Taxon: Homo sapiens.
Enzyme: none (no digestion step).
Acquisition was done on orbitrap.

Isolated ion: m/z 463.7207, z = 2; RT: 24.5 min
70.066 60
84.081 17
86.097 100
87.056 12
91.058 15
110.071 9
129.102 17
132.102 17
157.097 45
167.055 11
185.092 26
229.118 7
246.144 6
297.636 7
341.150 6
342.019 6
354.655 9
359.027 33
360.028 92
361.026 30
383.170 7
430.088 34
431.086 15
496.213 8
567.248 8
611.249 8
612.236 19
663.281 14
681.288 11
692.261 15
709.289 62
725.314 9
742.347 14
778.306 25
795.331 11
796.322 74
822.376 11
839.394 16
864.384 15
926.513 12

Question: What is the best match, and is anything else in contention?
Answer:
1. SPSSHANNL (confidence 99%)

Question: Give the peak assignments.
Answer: 70.066 -> imm P | 86.097 -> imm L/I | 87.056 -> imm N | 110.071 -> imm H | 132.102 -> y1 | 157.097 -> a2 | 185.092 -> b2 | 229.118 -> y2-NH3 | 246.144 -> y2 | 341.150 -> b7++ | 496.213 -> b5 | 567.248 -> b6 | 663.281 -> b7-H2O | 681.288 -> b7 | 725.314 -> y7-NH3 | 742.347 -> y7 | 778.306 -> b8-NH3 | 795.331 -> b8 | 822.376 -> y8-NH3 | 839.394 -> y8

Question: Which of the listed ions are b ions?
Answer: b2, b5, b6, b7 and b8.

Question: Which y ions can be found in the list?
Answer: y1, y2, y7 and y8.

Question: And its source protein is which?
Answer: Protein ILRUN (ILRUN, Q9H6K1), residues 272 to 280.